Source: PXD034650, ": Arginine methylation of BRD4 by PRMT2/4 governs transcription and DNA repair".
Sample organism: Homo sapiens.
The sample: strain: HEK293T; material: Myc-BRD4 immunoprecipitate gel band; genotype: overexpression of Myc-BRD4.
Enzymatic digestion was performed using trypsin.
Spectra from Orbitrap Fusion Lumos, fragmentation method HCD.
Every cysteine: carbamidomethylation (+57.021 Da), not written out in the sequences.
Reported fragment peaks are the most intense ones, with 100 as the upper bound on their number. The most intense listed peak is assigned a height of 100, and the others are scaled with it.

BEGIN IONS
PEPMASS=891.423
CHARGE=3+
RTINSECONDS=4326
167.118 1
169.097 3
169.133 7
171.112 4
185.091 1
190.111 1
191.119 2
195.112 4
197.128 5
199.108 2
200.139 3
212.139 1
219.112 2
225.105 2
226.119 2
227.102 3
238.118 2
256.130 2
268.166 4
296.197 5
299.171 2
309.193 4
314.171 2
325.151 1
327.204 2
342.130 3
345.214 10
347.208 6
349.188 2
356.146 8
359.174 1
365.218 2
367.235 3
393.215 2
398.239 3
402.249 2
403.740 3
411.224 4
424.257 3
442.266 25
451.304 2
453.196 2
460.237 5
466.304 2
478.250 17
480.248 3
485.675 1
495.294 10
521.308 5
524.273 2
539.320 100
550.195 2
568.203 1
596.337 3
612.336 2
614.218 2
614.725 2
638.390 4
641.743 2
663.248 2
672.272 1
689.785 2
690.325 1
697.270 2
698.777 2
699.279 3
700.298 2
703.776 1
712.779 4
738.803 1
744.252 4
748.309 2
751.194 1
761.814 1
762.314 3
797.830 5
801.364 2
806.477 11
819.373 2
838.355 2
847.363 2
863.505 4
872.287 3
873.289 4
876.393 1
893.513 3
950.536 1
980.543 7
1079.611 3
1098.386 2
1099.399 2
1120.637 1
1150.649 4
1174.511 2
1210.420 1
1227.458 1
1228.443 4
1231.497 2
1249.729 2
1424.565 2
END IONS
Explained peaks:
167.118	int(PP-28)
169.097	int(PA)
169.133	int(PV-28)
171.112	int(VA)
185.091	int(SP)
191.119	a2
195.112	int(PP)
197.128	int(PV)
199.108	int(PT)
200.139	int(AK)
219.112	b2
227.102	int(PE)
238.118	int(SPA-18)
256.130	int(SPA)
268.166	int(PAV)
296.197	int(PVV)
327.204	y3-18
345.214	y3
347.208	b3
356.146	int(PEE)
365.218	int(PAVP)
367.235	int(PVVA)
393.215	int(PPPT)
403.740	y8(2+)
424.257	y4-18
442.266	y4
453.196	int(PEEP)
460.237	b4-18
466.304	int(PVVAV)
478.250	b4
521.308	y5-18
539.320	y5
614.218	b10(2+)
614.725	b10(2+) isotope
638.390	y6
690.325	b6
761.814	b13(2+)
806.477	y8
838.355	b15-17(2+)
872.287	b7
893.513	y9
980.543	y10
1079.611	y11
1098.386	b9
1099.399	b9 isotope
1150.649	y12
1249.729	y13
Possible identities:
* FAKMPDEPEEPVVAVSSPAVPPPTK and an iron(III) ion in place of three protons (+52.911 Da), position not fixed by the fragments, strong, 90%
Species: Homo sapiens